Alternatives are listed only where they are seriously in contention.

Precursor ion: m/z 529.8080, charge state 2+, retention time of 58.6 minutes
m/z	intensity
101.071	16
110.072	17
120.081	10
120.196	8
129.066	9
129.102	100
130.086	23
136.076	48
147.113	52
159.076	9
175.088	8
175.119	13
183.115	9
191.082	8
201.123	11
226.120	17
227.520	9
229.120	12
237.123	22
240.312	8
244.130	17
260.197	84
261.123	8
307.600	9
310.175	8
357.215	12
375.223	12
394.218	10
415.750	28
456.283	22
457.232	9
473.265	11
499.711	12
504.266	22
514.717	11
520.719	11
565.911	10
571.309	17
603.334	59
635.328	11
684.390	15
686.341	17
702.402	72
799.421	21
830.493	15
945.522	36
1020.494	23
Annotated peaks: {"y1-H2O": 129.102, "y1-NH3": 130.086, "y1": 147.113, "a2": 201.123, "b2": 229.120, "internal DK": 244.130, "y2": 260.197, "b3": 357.215, "y3": 375.223, "y7²⁺": 415.750, "b4": 456.283, "internal VEDL": 457.232, "y8²⁺": 473.265, "y4": 504.266, "y5": 603.334, "b6": 684.390, "y6": 702.402, "b7": 799.421, "y7": 830.493, "y8": 945.522}
Best candidate: IDKVVEDLK [near certain]
Precursor error: -0.5 ppm
Share of listed intensity explained: 64%
Protein: D-lactate dehydrogenase [cytochrome] 1, mitochondrial (DLD1, P32891)
Protein positions: 107-115
Neutral mass: 1057.601 Da

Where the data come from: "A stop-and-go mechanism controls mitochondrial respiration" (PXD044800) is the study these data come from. The biological material was derived from Saccharomyces cerevisiae. Experimental condition: material: mitochondria. The peptides come from proteins digested with trypsin. The spectra were recorded on Orbitrap Exploris 480.